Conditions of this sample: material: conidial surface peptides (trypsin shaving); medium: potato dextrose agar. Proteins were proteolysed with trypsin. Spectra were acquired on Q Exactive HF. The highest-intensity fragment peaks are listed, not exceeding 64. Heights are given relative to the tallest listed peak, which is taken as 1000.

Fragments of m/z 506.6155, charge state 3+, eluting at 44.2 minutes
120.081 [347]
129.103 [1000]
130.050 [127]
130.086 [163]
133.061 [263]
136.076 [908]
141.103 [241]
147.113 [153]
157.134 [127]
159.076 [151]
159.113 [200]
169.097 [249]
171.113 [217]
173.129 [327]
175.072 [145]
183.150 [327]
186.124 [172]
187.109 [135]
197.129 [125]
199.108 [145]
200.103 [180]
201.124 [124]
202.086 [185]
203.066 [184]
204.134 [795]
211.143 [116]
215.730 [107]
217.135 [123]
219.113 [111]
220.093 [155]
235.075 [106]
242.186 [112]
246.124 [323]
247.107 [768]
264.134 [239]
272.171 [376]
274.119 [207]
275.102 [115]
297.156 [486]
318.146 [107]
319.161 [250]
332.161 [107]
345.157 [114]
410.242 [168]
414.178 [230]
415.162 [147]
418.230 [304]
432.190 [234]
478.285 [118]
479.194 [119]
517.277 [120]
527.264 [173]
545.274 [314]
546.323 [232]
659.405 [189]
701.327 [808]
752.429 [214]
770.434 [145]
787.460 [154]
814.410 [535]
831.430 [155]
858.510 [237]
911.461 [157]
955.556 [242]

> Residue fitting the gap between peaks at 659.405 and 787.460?
A residue mass of 128.059, that of glutamine (Q), matches the observed gap of 128.055.

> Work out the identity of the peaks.
y1: 147.113
y2: 204.134
y3: 319.161
y4: 418.230
y5: 546.323
y6: 659.405
y7: 787.460
y8: 858.510
y9: 955.556
y9 2+: 478.285
y1-H2O: 129.103
y1-NH3: 130.086
y2-H2O: 186.124
y2-NH3: 187.109
y7-NH3: 770.434
b2-H2O: 274.119
b2-NH3: 275.102
b3-H2O: 345.157
b4-H2O: 432.190
b5-H2O: 545.274
a2: 264.134
int. PAQ: 297.156
int. LPAQ: 410.242
Y immonium: 136.076

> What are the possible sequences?
QYASLPAQLKVDGK
Match confidence: very strong
Close rivals: none

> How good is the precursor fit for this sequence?
The m/z calculates to 506.6156, so the error is -0.2 ppm.

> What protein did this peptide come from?
Glucan endo-1,3-alpha-glucosidase agn1 (IFM53868_01920, A0ABQ1A9G6, Aspergillus udagawae), residues 127 to 140 (shared; other genes: 5).